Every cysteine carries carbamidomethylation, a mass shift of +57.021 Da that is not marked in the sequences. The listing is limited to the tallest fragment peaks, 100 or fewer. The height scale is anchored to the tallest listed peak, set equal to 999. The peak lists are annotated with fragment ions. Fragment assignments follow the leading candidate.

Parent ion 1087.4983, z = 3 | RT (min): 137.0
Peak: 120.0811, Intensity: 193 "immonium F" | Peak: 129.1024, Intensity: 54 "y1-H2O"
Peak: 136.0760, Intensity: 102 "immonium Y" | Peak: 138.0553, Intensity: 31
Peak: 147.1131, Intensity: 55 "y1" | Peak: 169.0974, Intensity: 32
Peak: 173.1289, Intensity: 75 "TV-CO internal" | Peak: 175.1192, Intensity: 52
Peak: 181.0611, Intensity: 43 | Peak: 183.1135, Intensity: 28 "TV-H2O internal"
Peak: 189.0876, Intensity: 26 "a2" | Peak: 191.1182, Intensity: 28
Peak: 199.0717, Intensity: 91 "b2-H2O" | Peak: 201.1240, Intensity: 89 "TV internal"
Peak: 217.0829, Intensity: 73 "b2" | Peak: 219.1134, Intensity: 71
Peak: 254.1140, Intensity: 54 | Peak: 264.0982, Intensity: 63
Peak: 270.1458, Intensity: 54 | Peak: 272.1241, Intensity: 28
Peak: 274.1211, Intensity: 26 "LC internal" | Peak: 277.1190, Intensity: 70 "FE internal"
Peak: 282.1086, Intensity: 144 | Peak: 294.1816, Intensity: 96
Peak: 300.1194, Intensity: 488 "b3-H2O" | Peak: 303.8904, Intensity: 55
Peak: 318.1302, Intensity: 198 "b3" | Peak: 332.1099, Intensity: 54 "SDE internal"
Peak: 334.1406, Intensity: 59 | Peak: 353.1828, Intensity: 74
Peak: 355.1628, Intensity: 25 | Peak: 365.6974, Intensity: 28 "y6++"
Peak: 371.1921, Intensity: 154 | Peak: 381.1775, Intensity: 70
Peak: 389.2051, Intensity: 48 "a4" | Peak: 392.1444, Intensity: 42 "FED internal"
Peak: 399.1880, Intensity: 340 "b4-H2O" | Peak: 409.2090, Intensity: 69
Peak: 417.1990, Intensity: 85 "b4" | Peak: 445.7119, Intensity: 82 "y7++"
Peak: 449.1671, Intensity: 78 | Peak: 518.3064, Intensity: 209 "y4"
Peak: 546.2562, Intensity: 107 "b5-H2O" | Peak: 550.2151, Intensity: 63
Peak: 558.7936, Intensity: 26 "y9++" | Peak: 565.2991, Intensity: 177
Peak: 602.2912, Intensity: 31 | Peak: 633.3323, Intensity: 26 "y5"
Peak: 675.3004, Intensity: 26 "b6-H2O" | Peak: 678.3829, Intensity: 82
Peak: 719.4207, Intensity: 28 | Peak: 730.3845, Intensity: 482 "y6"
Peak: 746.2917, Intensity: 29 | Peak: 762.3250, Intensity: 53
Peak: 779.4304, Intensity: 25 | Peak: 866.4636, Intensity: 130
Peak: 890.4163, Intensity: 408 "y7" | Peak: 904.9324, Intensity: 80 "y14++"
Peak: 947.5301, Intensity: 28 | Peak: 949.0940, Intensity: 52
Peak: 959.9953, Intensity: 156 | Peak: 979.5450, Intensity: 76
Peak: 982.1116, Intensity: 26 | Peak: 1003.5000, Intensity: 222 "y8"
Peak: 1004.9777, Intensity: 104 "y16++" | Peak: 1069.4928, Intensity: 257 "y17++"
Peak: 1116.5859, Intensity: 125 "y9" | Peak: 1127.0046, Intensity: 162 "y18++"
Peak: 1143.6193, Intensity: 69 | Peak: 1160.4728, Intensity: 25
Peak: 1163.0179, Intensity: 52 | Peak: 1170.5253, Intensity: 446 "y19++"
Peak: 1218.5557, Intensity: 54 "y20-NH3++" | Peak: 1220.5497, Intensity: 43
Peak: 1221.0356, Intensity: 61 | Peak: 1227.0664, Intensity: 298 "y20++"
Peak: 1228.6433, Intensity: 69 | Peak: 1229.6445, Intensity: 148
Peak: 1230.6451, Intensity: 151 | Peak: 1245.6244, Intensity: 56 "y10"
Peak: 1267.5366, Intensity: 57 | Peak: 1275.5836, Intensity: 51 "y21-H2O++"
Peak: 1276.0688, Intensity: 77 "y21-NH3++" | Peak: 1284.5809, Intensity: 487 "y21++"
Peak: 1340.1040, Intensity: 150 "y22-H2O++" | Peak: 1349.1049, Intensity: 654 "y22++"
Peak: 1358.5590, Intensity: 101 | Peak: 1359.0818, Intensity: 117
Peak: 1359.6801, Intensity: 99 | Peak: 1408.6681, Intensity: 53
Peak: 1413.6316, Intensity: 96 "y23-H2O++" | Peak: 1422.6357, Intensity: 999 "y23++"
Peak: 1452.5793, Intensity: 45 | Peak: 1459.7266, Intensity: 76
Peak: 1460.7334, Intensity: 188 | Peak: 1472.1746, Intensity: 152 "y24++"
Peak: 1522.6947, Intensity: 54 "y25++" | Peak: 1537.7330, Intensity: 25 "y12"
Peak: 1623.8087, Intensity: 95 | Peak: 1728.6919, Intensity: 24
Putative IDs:
1. ESTVFEDLSDEAERDEYELLCPDNTRK, probability 99%
Modified residues: only the fixed ones
Theoretical neutral mass: 3259.4463 Da
Share of listed intensity explained: 69%
Cleavages seen: 20 of 26
Species: Homo sapiens
Observed mass: 3259.473 Da

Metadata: Source organism: Homo sapiens. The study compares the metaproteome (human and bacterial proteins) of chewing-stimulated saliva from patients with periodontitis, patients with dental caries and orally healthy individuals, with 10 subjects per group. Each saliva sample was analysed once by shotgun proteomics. Sample conditions: material: stimulated saliva; extract: LysC and trypsin digest; method: nano-LC C18 reversed phase, Q Exactive HF, top12 DDA HCD. The protein sample was treated with trypsin for digestion. Fragmentation: HCD.